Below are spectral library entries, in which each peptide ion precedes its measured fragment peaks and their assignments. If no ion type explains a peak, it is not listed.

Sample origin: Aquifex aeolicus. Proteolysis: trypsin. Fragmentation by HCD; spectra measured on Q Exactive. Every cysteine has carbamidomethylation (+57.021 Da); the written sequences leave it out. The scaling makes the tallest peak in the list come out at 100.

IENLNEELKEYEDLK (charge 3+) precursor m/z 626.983
200.139:17 [int(NL-CO)]
201.123:34 [int(DL-CO)]
215.139:100 [a2]
226.082:12 [int(EN-H2O)]
228.134:21 [int(NL)]
229.117:12 [int(DL)]
240.135:19 [int(KE-H2O)]
242.187:10 [y2-H2O]
243.133:49 [b2]
244.093:25 [int(EN)]
258.145:14 [int(KE)]
260.198:65 [y2]
357.175:14 [b3]
705.351:12 [y11(2+)]
705.846:14 [y11(2+) isotope]
761.885:14 [y12(2+)]
796.373:24 [y6]
818.903:36 [y13(2+)]
874.431:21 [y14-H2O(2+)]
874.914:20 [y14-NH3(2+)]
883.427:37 [y14(2+)]
924.468:19 [y7]
1392.645:13 [y11-NH3]
1409.679:19 [y11]
Confidence in the match: firm